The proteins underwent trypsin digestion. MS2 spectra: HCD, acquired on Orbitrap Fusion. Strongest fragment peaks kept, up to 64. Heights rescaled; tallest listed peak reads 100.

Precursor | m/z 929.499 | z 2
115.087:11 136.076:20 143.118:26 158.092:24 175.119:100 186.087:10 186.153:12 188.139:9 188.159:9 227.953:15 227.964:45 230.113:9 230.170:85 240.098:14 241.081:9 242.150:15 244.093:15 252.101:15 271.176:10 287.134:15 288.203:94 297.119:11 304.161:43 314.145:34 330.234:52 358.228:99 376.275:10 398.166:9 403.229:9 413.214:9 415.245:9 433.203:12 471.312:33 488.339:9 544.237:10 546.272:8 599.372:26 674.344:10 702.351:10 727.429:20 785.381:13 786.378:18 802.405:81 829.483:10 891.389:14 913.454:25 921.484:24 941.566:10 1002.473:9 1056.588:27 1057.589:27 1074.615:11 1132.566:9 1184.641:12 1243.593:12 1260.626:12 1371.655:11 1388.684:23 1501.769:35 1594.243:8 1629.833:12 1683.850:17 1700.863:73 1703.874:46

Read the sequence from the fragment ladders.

The precursor's neutral mass is 1856.983 Da, given m/z 929.499 and charge 2+.

With water plus a proton (19.018) as the starting point, the y ladder from the C-terminus reads:
y1 175.119: +156.101 = R
y2 304.161: +129.042 = E
y3 433.203: +129.042 = E
y5 674.344: +241.141 = a gap (could be L/I + Q, in either order)
y6 802.405: +128.061 = Q
From the last y ion to the intact peptide (MH+): 1055.59 = an unread stretch

We read the b series from the N-terminus, starting from a proton (1.007):
b1 358.228: +357.221 = Q with the terminal +229.16
b2 471.312: +113.084 = L/I
b3 599.372: +128.060 = Q
b4 727.429: +128.057 = Q
b6 941.566: +214.137 = a gap (could be L/I + T, in either order)
b7 1056.588: +115.022 = D
b8 1184.641: +128.053 = Q

So far the sequence reads [TMT6plex]-QLQQ{214.137}DQ{241.141}EER, with masses in place of the unread parts. Leu and Ile weigh the same, so both are written L.

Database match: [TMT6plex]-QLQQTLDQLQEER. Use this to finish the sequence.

Gap 214.137 -> TL (214.132)
Gap 241.141 -> LQ (241.143)
Peptide mass: 1856.979 Da (calculated).

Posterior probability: 0.99
Ions assigned: 175.119 = y1 | 304.161 = y2 | 433.203 = y3 | 674.344 = y5 | 802.405 = y6 | 358.228 = b1 | 471.312 = b2 | 599.372 = b3 | 727.429 = b4 | 941.566 = b6 | 1056.588 = b7 | 1184.641 = b8 | 158.092 = y1-NH3 | 287.134 = y2-NH3 | 544.237 = y4-NH3 | 785.381 = y6-NH3 | 330.234 = a1 | 230.170 = whole tag | 1057.589 = b7 M+1